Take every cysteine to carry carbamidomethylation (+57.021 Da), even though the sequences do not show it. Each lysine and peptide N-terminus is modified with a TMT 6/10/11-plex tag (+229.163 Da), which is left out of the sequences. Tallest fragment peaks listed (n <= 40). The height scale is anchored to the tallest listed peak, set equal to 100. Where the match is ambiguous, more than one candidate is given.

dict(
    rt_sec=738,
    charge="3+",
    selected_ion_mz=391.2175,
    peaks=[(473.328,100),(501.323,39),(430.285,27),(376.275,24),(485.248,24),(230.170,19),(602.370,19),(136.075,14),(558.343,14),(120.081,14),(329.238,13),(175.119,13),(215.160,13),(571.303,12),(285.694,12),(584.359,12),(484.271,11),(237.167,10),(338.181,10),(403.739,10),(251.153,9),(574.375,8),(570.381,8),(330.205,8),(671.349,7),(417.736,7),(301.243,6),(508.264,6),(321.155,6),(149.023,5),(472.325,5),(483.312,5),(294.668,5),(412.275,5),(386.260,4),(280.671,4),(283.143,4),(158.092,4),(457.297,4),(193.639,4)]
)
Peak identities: 175.119 y1 +R, 338.181 y2 +Y, 485.248 y3 +F, 671.349 y5 +SV, 193.639 b1(2+) +R, 251.153 b2(2+) +D, 294.668 b3(2+) +S, 417.736 b5(2+) +VF, 158.092 y1-NH3, 321.155 y2-NH3, 484.271 b2-NH3, 571.303 b3-NH3, 120.081 imm. F, 136.075 imm. Y, 230.170 cleaved tag
Suggested sequence: RDSVFYR (prob. 0.99)
Formula: C50[13C]4H83N14[15N]O14; Calculated monoisotopic mass: 1170.6348 Da; Mass error: -3.6 ppm; Cleavages seen: 6 of 6; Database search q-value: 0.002; Protein's organism: Chaetomium thermophilum; Termini: one end was not made by the enzyme; Residues the ladder does not order: none

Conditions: Organism: Thermochaetoides thermophila. The sample: strain: CGMCC 3.17990; material: mycelium; medium: CCM medium; time: 3 days growth; temperature: 30, 50 and 55 °C mixed in one TMT set; fraction: 16. Proteins were digested with trypsin. Instrument used: Q Exactive Plus. Fragmentation used: HCD.